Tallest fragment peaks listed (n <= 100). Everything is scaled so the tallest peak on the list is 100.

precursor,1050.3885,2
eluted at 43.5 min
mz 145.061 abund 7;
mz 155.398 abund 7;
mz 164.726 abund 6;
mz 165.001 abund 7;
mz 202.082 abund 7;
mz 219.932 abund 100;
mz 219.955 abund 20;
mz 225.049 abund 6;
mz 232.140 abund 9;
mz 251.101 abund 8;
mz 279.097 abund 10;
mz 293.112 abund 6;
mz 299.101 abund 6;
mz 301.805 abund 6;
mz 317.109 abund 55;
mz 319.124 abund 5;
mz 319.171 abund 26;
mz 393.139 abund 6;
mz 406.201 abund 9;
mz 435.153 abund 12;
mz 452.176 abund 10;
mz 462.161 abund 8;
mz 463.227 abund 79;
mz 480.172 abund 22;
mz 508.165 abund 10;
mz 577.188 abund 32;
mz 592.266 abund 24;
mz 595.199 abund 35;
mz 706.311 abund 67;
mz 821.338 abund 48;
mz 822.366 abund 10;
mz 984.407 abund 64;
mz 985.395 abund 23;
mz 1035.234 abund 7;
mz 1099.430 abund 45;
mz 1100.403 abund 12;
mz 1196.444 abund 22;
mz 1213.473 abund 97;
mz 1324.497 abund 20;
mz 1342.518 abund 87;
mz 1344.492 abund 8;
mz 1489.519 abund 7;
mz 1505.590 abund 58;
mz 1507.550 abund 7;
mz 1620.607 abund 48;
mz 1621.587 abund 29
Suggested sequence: SGGDYDYENDYDNEGSSGR, probability 99%
Mods: none; Formula: C84H114N24O40; Calculated monoisotopic mass: 2098.7624 Da; Precursor error: +0.0 ppm; Share of listed intensity explained: 78%; Backbone bonds with an ion: 16 of 18; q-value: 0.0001; From protein: Thin, isoform C (tn, B7YZK8); Species: Drosophila melanogaster; Precursor neutral mass: 2098.762 Da
Labelled peaks: 232.140 -> y2; 319.171 -> y3; 406.201 -> y4; 463.227 -> y5; 592.266 -> y6; 706.311 -> y7; 821.338 -> y8; 984.407 -> y9; 1099.430 -> y10; 1213.473 -> y11; 1342.518 -> y12; 1505.590 -> y13; 1620.607 -> y14; 145.061 -> b2; 202.082 -> b3; 317.109 -> b4; 480.172 -> b5; 595.199 -> b6; 1196.444 -> y11-NH3; 1324.497 -> y12-H2O; 299.101 -> b4-H2O; 462.161 -> b5-H2O; 577.188 -> b6-H2O; 452.176 -> a5; 251.101 -> internal-DY-CO; 279.097 -> internal-DY; 293.112 -> internal-YE; 393.139 -> internal-NDY; 508.165 -> internal-NDYD

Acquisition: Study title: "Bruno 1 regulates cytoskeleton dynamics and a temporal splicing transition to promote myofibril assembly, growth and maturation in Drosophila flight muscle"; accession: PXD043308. Sample: Drosophila melanogaster. Conditions of this sample: material: flight muscle. Proteins were digested with trypsin. MS instrument: Q Exactive HF | fragmentation: HCD.